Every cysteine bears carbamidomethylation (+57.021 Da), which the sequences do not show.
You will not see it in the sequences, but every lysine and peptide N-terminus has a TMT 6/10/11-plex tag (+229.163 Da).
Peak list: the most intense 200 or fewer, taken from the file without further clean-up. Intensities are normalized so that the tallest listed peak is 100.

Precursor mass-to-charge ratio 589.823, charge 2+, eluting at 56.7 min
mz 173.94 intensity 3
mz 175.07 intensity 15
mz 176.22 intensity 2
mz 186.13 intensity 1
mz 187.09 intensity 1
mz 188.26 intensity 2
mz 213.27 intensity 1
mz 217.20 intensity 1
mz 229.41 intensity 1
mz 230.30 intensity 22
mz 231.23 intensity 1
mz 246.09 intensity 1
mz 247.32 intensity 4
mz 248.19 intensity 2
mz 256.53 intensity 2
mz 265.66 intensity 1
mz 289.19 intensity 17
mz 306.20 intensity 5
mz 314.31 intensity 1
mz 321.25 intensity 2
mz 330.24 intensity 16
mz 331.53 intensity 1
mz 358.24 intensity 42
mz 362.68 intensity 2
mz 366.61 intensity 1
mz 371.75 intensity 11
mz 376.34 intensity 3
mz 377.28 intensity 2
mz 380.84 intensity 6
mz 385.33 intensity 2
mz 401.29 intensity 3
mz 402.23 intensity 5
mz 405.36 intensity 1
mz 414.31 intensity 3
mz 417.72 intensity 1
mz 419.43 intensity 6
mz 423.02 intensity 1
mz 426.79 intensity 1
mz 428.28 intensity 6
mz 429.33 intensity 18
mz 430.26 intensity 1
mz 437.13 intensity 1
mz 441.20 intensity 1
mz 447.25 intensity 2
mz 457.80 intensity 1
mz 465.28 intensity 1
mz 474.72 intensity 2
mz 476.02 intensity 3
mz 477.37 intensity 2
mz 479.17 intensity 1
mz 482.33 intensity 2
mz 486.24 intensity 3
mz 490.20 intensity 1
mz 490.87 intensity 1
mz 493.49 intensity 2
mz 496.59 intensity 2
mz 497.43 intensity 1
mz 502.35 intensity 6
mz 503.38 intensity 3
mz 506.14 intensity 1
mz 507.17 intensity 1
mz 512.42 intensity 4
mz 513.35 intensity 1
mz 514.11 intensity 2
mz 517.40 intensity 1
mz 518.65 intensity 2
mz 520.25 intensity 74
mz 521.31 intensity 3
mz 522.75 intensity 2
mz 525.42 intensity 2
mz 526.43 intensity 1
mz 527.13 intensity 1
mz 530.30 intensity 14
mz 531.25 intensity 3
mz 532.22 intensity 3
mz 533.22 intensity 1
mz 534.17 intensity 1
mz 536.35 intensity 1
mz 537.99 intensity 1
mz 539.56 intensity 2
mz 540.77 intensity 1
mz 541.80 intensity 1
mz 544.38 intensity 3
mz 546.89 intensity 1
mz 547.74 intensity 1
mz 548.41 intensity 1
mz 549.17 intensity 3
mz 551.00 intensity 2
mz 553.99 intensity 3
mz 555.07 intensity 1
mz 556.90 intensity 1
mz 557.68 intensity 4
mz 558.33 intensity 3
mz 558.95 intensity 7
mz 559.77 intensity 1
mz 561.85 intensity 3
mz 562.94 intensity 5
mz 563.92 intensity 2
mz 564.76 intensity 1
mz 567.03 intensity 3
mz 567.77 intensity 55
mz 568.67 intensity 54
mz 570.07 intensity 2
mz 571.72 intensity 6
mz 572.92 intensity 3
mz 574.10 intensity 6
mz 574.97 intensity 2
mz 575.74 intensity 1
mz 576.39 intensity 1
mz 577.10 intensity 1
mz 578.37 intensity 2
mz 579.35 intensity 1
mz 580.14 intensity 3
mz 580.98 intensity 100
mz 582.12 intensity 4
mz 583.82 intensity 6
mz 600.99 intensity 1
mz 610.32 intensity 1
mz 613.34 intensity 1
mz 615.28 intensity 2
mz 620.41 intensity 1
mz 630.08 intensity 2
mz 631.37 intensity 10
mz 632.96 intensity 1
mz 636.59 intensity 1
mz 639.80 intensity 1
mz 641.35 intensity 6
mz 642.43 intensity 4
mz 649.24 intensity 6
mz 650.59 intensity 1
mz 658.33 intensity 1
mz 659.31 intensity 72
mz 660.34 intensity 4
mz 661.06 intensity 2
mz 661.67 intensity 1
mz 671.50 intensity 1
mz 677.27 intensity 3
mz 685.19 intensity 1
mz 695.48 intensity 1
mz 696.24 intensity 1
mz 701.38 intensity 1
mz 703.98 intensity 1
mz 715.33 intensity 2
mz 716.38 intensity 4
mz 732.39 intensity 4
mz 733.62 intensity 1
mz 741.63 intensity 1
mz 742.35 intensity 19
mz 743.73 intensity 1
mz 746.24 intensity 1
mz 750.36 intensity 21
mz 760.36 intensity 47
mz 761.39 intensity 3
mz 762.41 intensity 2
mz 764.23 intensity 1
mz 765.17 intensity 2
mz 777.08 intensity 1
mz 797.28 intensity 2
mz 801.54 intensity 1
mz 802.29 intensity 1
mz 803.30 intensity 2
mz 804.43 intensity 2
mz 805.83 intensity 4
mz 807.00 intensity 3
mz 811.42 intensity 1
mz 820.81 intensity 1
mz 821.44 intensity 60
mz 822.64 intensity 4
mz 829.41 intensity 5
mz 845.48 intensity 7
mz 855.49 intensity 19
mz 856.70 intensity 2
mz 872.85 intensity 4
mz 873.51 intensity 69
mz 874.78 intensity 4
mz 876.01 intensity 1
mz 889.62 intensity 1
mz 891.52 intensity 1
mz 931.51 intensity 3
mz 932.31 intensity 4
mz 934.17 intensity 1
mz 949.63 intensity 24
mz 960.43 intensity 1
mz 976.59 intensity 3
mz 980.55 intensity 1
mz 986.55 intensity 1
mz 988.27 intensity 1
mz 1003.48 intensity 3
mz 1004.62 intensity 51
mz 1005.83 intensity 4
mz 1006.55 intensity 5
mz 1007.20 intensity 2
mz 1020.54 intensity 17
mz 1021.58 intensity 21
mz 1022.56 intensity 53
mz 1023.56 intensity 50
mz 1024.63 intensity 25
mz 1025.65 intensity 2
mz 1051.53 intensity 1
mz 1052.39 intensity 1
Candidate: QATETLMR
ID confidence: very high
Other contenders: -
Mods: only the fixed ones
Cleavages seen: 7 of 7
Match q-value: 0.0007
Protein match: Ribokinase (PAPYR_3661, A0ABQ8URC1)
Measured neutral mass: 1177.631 Da
Order not shown by the fragments: none
Labelled peaks: precursor-H2O 2+ 580.98; y4 520.25; b4 659.31; b6 873.51; y7 821.44; b7 1004.62; b5 760.36; b1 358.24; y6 750.36; b5-H2O 742.35; b6-H2O 855.49; b2 429.33; y2-NH3 289.19; a1 330.24; y1 175.07; b3 530.30; a4 or y5-H2O 631.37; y5 649.24; b4-H2O 641.35; y2 306.20; y7 isotope 822.64; b4 isotope 660.34; y4 isotope 521.31; b3 isotope 531.25; b5 isotope 761.39; b2 isotope 430.26

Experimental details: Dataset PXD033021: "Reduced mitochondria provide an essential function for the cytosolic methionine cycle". The sample material stems from Paratrimastix pyriformis. Sample conditions: material: cells; tmt channels: differential centrifugation subcellular fractions (LOPIT). Protease: trypsin. Instrument: Orbitrap Fusion, CID. Fragment m/z values are accurate only to about 0.5.